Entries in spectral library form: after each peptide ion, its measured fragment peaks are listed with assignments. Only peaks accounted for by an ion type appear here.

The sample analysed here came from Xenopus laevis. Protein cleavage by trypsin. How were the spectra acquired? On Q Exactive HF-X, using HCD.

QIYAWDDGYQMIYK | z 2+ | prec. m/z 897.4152
101.071	13	a1
104.053	3	imm M
129.103	14	y1-H2O
130.087	7	y1-NH3
136.076	84	imm Y
147.113	13	y1
159.092	27	imm W
207.113	6	int(YA-CO)
214.155	100	a2
224.140	19	b2-H2O
225.124	6	b2-NH3
230.129	3	int(AW-CO)
235.108	5	int(YA)
242.150	44	b2
249.160	5	int(IY-CO)
258.125	4	int(AW)
260.107	4	int(QM)
277.155	3	int(IY)
292.130	3	int(YQ)
292.166	5	y2-H2O
302.115	3	int(WD)
310.177	30	y2
349.150	4	int(GYQ)
373.191	3	int(QMI)
387.203	14	b3-H2O
388.186	30	b3-NH3
405.214	14	b3
423.260	10	y3
451.148	4	int(DDGY)
458.241	11	b4-H2O
459.223	9	b4-NH3
464.180	3	int(DGYQ)
476.251	5	b4
480.192	4	int(GYQM)
500.237	2	y8-H2O++
554.302	13	y4
645.308	4	b5-NH3
665.333	3	y5-NH3
682.360	9	y5
845.425	3	y6
874.377	3	b7-H2O
888.410	6	parent-H2O++
888.906	8	parent-NH3++
902.446	16	y7
931.398	3	b8-H2O
1017.471	14	y8
1132.502	25	y9
1222.524	4	b10-H2O
1318.579	18	y10
1353.558	5	b11-H2O
1389.614	14	y11
1466.637	3	b12-H2O
1552.678	16	y12
1553.686	21	y12 isotope
Confidence: 0.99